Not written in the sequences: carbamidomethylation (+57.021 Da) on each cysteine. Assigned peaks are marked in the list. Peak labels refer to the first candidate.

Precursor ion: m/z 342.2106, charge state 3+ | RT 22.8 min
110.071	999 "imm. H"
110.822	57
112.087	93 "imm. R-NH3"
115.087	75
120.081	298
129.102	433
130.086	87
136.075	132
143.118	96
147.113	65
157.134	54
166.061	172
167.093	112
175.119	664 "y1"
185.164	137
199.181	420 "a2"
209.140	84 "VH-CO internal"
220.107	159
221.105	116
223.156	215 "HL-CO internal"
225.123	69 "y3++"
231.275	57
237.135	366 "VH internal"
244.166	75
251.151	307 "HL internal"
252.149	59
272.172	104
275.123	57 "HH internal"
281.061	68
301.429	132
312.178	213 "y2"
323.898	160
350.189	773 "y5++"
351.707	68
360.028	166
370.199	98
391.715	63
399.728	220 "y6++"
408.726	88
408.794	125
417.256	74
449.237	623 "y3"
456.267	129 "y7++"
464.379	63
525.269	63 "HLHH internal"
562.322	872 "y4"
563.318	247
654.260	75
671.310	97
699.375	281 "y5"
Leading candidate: LLVHLHHR (0.99)
Modified residues: none
Molecular formula: C47H77N17O9
Precursor error: +0.9 ppm
Matched intensity: 63%
Bond coverage: 7 of 7
Taxon: Equus caballus
Neutral mass: 1023.610 Da

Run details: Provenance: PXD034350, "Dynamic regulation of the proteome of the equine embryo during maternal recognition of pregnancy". Species of origin: Equus caballus. Conditions of this sample: material: embryo (conceptus). The proteins had been digested by trypsin. The measurements used Q Exactive HF as the mass spectrometer and HCD for fragmentation.